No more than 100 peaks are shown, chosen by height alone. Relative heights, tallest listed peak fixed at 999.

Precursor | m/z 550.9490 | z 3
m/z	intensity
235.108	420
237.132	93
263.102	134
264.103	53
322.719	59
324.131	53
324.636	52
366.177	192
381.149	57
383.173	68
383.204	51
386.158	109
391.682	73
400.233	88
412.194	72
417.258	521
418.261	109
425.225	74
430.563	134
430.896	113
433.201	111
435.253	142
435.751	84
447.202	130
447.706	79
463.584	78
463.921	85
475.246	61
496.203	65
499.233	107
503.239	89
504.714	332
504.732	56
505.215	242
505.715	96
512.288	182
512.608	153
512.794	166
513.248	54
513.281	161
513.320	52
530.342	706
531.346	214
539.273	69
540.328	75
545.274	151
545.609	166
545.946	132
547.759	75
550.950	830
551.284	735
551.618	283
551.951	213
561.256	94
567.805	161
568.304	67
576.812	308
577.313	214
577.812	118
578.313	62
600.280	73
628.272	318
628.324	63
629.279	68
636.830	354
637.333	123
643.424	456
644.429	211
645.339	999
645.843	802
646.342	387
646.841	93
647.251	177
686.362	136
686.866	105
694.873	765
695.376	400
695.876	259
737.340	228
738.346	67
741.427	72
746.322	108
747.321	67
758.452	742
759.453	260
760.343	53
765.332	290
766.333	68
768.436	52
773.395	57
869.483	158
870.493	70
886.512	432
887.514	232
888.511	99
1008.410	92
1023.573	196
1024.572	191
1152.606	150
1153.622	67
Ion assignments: -
Candidate sequences: unidentified
Observed mass: 1649.825 Da

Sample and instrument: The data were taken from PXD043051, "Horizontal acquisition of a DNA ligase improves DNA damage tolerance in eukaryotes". The sample was taken from Adineta vaga. Experimental condition: material: whole animal soluble protein extract. Digestion enzyme: trypsin. What were the spectra measured on? timsTOF Pro.